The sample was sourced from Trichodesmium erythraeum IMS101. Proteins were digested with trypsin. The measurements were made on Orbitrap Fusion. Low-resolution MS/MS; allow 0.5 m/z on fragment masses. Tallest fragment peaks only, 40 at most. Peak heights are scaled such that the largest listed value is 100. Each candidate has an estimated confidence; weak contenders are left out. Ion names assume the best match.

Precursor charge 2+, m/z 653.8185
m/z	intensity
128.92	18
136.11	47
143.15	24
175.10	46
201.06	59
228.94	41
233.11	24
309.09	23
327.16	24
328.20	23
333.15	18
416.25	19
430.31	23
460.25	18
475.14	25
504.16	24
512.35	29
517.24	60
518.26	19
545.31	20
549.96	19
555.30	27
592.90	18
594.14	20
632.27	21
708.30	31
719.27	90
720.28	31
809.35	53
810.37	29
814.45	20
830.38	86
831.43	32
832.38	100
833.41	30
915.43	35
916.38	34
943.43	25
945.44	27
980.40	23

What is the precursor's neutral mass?
1305.622 Da, from (m/z − 1.00728) × 2.

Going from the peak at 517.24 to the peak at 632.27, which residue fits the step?
The gap comes to 115.03. The residue that fits is aspartate (D), residue mass 115.03.

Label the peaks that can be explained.
175.10 (y1 +R), 460.25 (y4 +SPT), 517.24 (y5 +G), 632.27 (y6 +D), 719.27 (y7 +S), 832.38 (y8 +L), 228.94 (b2 +DI), 475.14 (b4 +VM[Oxidation]), 814.45 (y8-H2O), 201.06 (a2), 518.26 (y5 iso1), 720.28 (y7 iso1), 833.41 (y8 iso1)

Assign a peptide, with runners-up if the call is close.
- DIVM[Oxidation]LSDGSPTR [99%]